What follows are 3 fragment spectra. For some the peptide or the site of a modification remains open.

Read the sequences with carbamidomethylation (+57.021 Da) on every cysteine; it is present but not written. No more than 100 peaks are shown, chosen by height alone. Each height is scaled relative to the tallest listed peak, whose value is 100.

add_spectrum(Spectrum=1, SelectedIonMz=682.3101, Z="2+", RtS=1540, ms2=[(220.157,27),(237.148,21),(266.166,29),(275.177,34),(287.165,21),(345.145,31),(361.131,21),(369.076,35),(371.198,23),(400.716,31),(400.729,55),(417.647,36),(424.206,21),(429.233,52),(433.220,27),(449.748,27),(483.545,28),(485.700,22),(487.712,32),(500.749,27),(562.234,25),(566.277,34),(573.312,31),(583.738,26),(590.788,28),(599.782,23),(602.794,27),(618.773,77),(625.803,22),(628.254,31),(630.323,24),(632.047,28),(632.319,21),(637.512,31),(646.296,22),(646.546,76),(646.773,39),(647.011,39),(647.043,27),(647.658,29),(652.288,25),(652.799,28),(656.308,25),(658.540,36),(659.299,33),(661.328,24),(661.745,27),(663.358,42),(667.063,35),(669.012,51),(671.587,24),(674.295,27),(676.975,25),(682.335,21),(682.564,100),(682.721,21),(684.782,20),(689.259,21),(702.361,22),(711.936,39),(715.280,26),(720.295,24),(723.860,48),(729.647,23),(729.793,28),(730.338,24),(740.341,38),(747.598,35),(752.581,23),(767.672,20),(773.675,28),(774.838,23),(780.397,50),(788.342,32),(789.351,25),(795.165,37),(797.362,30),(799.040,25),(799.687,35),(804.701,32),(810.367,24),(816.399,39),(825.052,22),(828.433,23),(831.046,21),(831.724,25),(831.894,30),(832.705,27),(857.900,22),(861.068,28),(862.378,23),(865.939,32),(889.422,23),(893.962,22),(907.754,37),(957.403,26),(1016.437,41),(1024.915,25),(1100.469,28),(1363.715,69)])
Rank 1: unknown

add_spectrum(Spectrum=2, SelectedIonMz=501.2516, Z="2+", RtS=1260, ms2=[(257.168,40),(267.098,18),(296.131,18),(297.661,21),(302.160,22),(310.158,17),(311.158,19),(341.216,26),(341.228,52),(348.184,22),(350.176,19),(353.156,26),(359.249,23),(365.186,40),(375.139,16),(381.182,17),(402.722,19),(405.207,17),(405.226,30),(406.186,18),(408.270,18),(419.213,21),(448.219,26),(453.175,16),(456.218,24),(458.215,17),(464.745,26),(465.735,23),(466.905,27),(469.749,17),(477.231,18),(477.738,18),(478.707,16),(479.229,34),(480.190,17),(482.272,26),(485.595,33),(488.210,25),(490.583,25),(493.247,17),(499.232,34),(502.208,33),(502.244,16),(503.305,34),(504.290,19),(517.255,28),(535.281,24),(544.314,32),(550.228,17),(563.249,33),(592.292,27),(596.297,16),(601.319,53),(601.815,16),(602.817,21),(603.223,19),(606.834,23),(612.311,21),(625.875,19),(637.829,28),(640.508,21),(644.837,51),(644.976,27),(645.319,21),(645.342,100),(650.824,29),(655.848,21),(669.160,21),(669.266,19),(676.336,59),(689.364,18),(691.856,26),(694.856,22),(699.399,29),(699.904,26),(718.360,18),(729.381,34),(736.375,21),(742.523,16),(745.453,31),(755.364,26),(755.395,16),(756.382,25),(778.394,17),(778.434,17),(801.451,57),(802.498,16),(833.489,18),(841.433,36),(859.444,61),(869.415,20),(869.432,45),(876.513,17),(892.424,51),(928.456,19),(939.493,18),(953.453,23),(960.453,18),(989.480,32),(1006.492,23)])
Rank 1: no peptide assigned

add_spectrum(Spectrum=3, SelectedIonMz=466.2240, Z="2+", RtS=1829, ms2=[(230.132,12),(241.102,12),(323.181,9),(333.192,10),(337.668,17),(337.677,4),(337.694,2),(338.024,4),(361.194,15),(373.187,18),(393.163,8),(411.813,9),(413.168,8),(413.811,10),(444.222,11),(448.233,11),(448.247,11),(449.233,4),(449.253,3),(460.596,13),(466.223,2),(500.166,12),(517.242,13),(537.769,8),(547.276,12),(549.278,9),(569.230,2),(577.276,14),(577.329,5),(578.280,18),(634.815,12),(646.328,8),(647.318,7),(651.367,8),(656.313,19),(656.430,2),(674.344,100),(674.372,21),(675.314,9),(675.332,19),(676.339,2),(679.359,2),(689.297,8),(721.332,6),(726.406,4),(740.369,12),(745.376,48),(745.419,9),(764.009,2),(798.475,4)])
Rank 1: WAPESWR (0.95)
Molecular formula: C44H58N12O11 | Precursor error: -1.5 ppm | Intensity explained: 16% | Bonds covered: 4 of 6
Peak labels: a2 at 230.132 | y5²⁺ at 337.668 | y6²⁺ at 373.187 | y3 at 448.233 | y3+i at 449.233 | y4 at 577.276 | y5-H2O at 656.313

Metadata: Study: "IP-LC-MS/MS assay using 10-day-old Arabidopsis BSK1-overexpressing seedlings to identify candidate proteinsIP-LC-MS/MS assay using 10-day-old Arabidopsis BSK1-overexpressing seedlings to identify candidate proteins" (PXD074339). Species sampled: Arabidopsis thaliana. Conditions of this sample: material: seedlings; time: 10 days; extract: anti-GFP immunoprecipitation. The protease here was trypsin. These are CID spectra acquired on timsTOF Pro.